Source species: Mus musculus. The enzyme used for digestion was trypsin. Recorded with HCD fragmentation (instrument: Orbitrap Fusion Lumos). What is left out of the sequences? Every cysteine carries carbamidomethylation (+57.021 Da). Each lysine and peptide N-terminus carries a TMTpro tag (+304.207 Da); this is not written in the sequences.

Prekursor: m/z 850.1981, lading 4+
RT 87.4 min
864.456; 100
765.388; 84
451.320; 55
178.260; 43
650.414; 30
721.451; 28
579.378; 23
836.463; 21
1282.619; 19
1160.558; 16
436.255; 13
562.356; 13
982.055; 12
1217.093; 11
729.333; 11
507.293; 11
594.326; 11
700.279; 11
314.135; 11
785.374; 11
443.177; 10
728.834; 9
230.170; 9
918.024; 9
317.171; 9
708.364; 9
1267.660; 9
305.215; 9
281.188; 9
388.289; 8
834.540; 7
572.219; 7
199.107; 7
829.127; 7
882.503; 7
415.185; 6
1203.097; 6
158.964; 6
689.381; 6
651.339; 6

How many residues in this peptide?
A total of 27 residues.

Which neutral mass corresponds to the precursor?
A neutral mass of 3396.763 Da follows from (m/z − 1.00728) × 4.

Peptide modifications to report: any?
No modification to report.

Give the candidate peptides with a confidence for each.
MASGGGVPTDEEQATGLEREIMIAAQK (confidence 99%)

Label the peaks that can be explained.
{"451.320": "y1 +K", "579.378": "y2 +Q", "650.414": "y3 +A", "721.451": "y4 +A", "834.540": "y5 +I", "882.503": "y13^2", "918.024": "y14^2 +A", "982.055": "y15^2 +Q", "1267.660": "y20^2", "436.255": "b1 +M", "507.293": "b2 +A", "594.326": "b3 +S", "651.339": "b4 +G", "708.364": "b5 +G", "765.388": "b6 +G", "864.456": "b7 +V", "1160.558": "b20^2", "1217.093": "b21^2 +I", "1282.619": "b22^2 +M", "562.356": "y2-NH3", "836.463": "a7", "199.107": "int. PT", "314.135": "int. PTD", "443.177": "int. PTDE", "572.219": "int. PTDEE", "700.279": "int. PTDEEQ", "305.215": "whole tag"}

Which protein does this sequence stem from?
Cytochrome c oxidase subunit 5B, mitochondrial (Cox5b, P19536), residues 30 to 56 (other genes whose proteins hold it: 1).